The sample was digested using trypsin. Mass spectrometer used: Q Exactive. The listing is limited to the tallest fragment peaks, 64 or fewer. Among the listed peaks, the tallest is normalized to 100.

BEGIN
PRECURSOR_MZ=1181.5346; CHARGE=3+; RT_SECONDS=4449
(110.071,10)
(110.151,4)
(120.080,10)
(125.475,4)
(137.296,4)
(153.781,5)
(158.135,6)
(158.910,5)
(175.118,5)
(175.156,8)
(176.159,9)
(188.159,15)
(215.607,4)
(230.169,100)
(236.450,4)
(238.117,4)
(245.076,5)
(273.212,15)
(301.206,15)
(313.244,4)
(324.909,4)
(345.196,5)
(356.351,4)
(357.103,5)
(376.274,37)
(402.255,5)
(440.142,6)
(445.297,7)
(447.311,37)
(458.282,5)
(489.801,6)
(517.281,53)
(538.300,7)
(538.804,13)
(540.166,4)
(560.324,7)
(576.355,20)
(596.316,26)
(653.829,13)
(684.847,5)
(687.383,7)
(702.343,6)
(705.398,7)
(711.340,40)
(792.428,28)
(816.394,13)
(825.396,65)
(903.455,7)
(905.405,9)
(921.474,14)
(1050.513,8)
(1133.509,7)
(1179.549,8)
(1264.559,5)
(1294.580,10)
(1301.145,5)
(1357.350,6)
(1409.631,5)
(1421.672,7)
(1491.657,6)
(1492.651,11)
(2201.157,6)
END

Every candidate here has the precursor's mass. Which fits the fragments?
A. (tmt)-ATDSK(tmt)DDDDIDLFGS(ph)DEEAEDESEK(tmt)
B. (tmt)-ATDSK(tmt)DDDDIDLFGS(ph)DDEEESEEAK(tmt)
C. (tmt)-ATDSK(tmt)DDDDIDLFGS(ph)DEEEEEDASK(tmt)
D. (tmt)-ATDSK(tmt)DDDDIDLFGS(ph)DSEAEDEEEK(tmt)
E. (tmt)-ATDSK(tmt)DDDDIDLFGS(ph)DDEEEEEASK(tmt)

B, i.e. (tmt)-ATDSK(tmt)DDDDIDLFGS(ph)DDEEESEEAK(tmt).

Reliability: near certain
Peak labels: 120.080 imm. F | 230.169 cleaved tag | 245.076 internal DE | 273.212 a1 | 301.206 b1 | 376.274 y1 | 402.255 b2 | 445.297 internal SK(tmt) | 447.311 y2 | 517.281 b3 | 538.804 b6(2+) | 560.324 internal DSK(tmt) | 576.355 y3 | 596.316 b7(2+) | 653.829 b8(2+) | 687.383 y4-18 | 702.343 b9-18(2+) | 705.398 y4 | 711.340 b9(2+) | 792.428 y5 | 816.394 b11-18(2+) | 825.396 b11(2+) | 903.455 y6-18 | 921.474 y6 | 1050.513 y7 | 1179.549 y8 | 1294.580 y9 | 1421.672 b9